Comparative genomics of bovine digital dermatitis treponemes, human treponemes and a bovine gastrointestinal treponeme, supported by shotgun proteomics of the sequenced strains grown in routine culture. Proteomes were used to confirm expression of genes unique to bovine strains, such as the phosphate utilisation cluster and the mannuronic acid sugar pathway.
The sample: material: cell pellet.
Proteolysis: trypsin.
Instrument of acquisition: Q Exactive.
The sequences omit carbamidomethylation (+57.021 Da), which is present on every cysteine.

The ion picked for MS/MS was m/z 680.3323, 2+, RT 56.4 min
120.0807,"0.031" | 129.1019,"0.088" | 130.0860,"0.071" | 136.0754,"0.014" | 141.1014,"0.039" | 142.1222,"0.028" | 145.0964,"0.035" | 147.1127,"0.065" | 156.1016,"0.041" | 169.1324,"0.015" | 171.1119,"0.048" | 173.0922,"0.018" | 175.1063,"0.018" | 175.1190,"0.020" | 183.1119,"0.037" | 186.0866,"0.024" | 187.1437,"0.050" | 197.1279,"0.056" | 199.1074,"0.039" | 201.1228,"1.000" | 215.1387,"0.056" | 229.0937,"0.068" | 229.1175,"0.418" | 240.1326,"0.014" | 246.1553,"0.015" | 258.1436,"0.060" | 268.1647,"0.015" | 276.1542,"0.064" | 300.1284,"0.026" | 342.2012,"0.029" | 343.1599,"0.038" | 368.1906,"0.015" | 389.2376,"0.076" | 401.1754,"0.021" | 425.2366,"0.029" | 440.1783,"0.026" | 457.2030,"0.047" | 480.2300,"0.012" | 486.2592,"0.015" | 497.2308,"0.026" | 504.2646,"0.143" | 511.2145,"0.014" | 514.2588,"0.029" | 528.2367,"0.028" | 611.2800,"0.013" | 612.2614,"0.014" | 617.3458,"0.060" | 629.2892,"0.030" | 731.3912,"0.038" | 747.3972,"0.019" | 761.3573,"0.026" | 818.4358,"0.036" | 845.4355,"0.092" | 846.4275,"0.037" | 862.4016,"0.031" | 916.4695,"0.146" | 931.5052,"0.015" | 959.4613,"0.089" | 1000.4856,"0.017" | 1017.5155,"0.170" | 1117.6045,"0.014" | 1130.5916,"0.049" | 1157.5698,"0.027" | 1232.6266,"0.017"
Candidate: TTPTPTFFEYR
Confidence in the match: very likely, 90%
Molecular formula: C64H90N14O19
Monoisotopic mass: 1358.6507 Da
Error: -0.5 ppm
Intensity explained: 7%
Backbone bonds with an ion: 5 of 10
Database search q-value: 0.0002
Protein: Tetratricopeptide repeat protein (HMPREF9195_00764, A0AA87TFE4)
Measured neutral mass: 1358.650 Da
Annotation: {"imm. F": 120.08, "imm. Y": 136.08, "a2": 175.11, "y1": 175.12, "y7²⁺": 480.23, "y5": 761.36, "y6": 862.40, "y7": 959.46, "y9": 1157.57}